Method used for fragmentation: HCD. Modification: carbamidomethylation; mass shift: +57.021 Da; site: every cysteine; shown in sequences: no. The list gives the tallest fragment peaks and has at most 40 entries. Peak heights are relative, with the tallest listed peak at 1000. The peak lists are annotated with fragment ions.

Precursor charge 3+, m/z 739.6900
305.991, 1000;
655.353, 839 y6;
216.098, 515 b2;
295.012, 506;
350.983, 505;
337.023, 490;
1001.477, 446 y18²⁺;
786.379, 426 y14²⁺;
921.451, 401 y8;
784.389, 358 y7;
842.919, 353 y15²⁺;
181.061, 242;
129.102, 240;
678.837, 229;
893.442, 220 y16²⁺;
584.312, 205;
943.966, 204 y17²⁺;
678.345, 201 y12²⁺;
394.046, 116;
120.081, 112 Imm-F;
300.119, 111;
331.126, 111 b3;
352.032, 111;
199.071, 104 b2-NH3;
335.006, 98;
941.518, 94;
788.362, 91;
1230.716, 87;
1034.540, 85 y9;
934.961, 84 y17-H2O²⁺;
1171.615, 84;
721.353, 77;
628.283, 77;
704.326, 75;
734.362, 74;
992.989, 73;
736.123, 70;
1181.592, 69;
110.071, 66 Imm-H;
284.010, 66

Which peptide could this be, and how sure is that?
SQDTTLSESSFLHEPQGTPR
Probability: 0.99

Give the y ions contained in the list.
y6, y7, y8, y9, y12, y14, y15, y16, y17 and y18.

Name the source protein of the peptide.
Protein phosphatase Slingshot homolog 1 (SSH1, Q8WYL5), residues 1004 to 1023.

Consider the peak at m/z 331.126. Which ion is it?
The peak at m/z 331.126 belongs to b3, i.e. the first 3 residues (SQD), charge 1+.

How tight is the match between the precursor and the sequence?
Calc. m/z 739.6855, error +6.1 ppm.